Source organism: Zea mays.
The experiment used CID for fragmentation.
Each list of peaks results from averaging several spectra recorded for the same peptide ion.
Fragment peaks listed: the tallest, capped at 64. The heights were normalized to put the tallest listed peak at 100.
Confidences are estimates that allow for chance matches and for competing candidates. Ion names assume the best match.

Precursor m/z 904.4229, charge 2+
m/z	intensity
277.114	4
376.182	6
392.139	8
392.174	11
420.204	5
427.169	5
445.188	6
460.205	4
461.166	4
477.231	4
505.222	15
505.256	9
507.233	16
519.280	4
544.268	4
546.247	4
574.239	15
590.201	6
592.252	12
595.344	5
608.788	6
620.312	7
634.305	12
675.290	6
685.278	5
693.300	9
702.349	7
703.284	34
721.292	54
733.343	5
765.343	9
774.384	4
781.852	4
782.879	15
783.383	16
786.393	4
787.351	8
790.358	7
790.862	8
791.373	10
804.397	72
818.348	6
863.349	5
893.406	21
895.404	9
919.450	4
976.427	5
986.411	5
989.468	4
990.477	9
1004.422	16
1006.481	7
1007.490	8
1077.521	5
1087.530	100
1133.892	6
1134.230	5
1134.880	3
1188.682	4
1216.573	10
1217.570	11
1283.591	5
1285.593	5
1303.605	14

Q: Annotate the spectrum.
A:
ion	m/z
y10	1087.530
y8	804.397
b6	721.292
b6-H2O	703.284
b8	1004.422
y5	507.233
b4	505.222
b5-H2O	574.239
y12	1303.605
b5	592.252
y11+i	1217.570
y11	1216.573
y14(2+)+2i	791.373
y9	990.477
a6	693.300
prec-H2O(2+)	895.404
internal DFE	392.139
y14(2+)+i	790.862
y14(2+)	790.358
y6	620.312
b3	376.182
b7	818.348
y11(2+)	608.788
a8	976.427
b8-H2O	986.411
y12-H2O	1285.593
b11-H2O	1283.591
y4	420.204
a4	477.231
y10(2+)	544.268
internal FE	277.114
y14-NH3(2+)	781.852
y8-H2O	786.393

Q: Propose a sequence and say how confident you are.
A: LDFESEPWPSISDSAK, very strong, 99%